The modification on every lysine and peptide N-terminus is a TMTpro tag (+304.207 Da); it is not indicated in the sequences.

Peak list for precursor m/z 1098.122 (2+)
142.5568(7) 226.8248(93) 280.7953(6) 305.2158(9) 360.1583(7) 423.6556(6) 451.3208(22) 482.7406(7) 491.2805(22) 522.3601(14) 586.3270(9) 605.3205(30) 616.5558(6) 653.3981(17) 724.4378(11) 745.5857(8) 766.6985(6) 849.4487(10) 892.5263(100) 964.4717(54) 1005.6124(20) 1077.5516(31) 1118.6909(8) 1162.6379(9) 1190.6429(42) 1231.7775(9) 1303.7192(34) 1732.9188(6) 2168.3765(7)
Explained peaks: 451.3208: y1 +K, 522.3601: y2 +A, 653.3981: y3 +M, 724.4378: y4 +A, 892.5263: y6 +PA, 1005.6124: y7 +L, 1118.6909: y8 +L, 1231.7775: y9 +L, 491.2805: b2 +AD, 605.3205: b3 +N, 849.4487: b5 +PF, 964.4717: b6 +D, 1077.5516: b7 +L, 1190.6429: b8 +L, 1303.7192: b9 +L, 1162.6379: a8, 360.1583: internal-PFD, 586.3270: internal-PFDLL, 305.2158: cleaved tag
Best hit: ADNPFDLLLPAAMAK
Match probability: 99%
Could also be: none
Modifications: only the fixed ones | Theoretical neutral mass: 2194.2317 Da | Matched intensity: 75% | Backbone bonds with an ion: 11 of 14 | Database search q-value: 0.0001 | Measured neutral mass: 2194.229 Da | Order taken from the database: A1-D2, P4-F5, P10-A11

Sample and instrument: The digesting enzyme was trypsin. For these measurements the instrument was Orbitrap Fusion Lumos.